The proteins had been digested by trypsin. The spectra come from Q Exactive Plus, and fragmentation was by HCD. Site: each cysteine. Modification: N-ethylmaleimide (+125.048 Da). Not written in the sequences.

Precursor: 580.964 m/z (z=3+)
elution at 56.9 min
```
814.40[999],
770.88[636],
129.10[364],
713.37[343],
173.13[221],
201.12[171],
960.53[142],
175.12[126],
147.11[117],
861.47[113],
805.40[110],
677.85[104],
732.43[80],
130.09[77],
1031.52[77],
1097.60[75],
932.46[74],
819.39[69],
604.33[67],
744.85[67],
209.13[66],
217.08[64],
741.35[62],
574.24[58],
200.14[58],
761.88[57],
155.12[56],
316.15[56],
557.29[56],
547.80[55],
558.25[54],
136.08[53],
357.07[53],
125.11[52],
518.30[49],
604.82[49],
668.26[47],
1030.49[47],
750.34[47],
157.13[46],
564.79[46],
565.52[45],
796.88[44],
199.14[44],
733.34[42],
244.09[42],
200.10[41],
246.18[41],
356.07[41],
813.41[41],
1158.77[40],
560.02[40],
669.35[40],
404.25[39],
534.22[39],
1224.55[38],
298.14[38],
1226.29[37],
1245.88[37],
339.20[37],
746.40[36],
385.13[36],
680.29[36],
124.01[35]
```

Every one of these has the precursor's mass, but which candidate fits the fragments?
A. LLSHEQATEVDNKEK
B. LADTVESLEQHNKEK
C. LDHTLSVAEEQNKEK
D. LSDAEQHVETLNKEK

D: LSDAEQHVETLNKEK.

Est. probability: 99%
Peaks accounted for: y1-H2O at 129.10, y1-NH3 at 130.09, y1 at 147.11, a2 at 173.13, b2 at 201.12, b3-H2O at 298.14, b3 at 316.15, y3 at 404.25, y4 at 518.30, y10-H2O++ at 604.33, y10-NH3++ at 604.82, y11++ at 677.85, y12++ at 713.37, y6 at 732.43, y13-H2O++ at 761.88, y13++ at 770.88, y14-H2O++ at 805.40, y14++ at 814.40, y7 at 861.47, y8 at 960.53, y9 at 1097.60